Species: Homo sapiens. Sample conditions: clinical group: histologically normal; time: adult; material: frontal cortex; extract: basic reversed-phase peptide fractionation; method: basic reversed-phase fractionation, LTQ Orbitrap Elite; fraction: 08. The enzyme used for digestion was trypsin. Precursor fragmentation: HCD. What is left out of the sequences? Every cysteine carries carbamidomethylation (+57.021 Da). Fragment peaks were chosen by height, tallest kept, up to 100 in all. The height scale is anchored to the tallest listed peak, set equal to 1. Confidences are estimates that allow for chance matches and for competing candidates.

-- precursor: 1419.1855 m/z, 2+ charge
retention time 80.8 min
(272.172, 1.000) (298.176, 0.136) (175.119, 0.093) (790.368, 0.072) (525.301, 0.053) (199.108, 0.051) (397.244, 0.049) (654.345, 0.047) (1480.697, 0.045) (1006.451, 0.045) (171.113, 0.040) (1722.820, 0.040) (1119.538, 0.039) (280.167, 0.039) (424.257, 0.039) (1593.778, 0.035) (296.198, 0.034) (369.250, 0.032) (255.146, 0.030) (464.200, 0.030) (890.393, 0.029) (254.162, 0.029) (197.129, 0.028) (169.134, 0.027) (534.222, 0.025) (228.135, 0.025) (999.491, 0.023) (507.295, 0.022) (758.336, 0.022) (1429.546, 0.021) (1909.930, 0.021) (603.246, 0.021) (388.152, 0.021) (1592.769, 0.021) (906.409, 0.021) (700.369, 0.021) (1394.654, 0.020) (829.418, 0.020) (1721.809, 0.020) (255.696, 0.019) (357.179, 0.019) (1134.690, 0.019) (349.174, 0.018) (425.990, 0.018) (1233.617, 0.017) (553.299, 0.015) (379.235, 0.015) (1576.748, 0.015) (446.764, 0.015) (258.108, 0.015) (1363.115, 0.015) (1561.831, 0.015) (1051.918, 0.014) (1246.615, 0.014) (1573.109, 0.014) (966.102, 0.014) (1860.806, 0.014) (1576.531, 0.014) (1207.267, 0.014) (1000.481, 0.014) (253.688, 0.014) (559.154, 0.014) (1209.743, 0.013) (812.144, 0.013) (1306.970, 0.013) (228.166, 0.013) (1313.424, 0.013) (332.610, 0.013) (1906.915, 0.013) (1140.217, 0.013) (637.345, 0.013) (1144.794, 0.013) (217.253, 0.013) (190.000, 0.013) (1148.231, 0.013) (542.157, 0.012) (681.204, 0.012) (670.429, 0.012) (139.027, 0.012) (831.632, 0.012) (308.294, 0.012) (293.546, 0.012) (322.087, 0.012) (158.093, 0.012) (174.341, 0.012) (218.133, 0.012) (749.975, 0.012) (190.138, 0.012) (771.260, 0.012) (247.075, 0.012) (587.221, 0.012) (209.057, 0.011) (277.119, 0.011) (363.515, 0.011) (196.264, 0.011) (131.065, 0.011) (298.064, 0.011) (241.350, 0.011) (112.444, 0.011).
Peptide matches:
* TPVVQEFESVELSCIITDSQTSDPR 99%
PTMs: only the fixed ones | Calculated mass: 2836.3437 Da | Precursor error: +4.5 ppm | Matched intensity: 69% | Bond coverage: 12 of 24 | Species: Homo sapiens | Residues whose order the peaks leave open: T1-P2, F7-V10, L12-I15, T17-D18, S19-D23
Fragment matches:
175.12 y1
272.17 y2
790.37 y7
1006.45 y9
1119.54 y10
1592.77 y14
1721.81 y15
199.11 b2
298.18 b3
397.24 b4
525.30 b5
654.35 b6
158.09 y1-NH3
254.16 y2-H2O
255.15 y2-NH3
280.17 b3-H2O
379.24 b4-H2O
507.30 b5-H2O
999.49 b9-H2O
171.11 a2
369.25 a4
169.13 internal-PV-CO
197.13 internal-PV
228.14 internal-VQ
258.11 internal-QE
277.12 internal-EF
296.20 internal-PVV
357.18 internal-VQE
424.26 internal-PVVQ
534.22 internal-QEFE
553.30 internal-PVVQE
700.37 internal-PVVQEF
1593.78 y14 isotope
1722.82 y15 isotope